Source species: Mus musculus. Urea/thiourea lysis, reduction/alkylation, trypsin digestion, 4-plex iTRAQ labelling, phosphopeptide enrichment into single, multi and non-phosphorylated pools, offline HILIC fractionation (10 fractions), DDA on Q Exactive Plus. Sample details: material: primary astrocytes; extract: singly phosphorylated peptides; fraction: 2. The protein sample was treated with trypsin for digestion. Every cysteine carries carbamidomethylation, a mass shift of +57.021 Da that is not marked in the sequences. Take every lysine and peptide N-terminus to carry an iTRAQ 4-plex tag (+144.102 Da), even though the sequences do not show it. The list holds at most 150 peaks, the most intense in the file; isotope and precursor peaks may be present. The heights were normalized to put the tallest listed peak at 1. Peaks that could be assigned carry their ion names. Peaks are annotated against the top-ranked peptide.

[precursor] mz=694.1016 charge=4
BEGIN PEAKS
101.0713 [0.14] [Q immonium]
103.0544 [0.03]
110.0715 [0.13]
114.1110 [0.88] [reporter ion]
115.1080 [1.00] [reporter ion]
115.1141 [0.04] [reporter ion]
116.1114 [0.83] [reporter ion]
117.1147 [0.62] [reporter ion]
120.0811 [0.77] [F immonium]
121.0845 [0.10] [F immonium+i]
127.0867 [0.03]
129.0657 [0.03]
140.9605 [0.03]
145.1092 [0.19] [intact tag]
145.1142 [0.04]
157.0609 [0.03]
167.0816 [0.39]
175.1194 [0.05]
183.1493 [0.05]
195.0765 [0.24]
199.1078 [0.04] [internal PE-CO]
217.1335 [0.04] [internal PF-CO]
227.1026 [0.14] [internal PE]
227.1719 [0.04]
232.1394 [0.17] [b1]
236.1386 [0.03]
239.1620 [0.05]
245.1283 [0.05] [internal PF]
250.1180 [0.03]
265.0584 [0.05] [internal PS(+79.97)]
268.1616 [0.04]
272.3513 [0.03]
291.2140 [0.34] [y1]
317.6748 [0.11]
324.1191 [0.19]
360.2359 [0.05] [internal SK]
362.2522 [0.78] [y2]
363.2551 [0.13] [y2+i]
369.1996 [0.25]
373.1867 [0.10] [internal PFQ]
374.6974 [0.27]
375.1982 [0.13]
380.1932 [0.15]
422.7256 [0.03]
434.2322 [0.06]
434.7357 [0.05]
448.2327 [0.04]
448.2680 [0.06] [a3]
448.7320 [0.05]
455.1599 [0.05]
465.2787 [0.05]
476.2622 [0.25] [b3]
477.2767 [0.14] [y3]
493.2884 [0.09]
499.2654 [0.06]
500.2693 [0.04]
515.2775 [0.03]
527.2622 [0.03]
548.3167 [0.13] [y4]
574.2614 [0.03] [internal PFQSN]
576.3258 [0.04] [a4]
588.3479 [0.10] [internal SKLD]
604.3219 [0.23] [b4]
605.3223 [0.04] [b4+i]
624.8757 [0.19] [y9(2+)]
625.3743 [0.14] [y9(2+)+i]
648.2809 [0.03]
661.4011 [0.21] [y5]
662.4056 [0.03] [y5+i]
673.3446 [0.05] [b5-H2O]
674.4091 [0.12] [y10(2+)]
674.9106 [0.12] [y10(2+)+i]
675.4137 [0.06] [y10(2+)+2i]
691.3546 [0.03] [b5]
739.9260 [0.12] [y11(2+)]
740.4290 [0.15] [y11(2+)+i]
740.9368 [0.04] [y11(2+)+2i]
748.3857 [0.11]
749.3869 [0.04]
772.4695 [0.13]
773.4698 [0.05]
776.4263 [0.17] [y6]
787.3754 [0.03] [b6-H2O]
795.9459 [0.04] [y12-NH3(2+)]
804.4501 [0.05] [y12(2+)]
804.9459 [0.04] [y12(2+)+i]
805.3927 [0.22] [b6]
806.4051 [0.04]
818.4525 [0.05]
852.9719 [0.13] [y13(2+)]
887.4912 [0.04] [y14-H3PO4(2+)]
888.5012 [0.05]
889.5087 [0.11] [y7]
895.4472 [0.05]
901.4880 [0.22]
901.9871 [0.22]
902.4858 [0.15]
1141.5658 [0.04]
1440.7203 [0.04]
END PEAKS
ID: SPFQSNPS(+79.97)PEMVSKLDLADAK - 99%
Molecular formula: C110[13C]9H194N28[15N]3O40PS | Precursor mass error: +0.1 ppm | Bonds covered: 17 of 20 | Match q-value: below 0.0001 | Protein match: AT-rich interactive domain-containing protein 4B (Arid4b, A2CG63) | Precursor neutral mass: 2772.377 Da | Order not shown by the fragments: P2-F3, P7-S8, S13-K14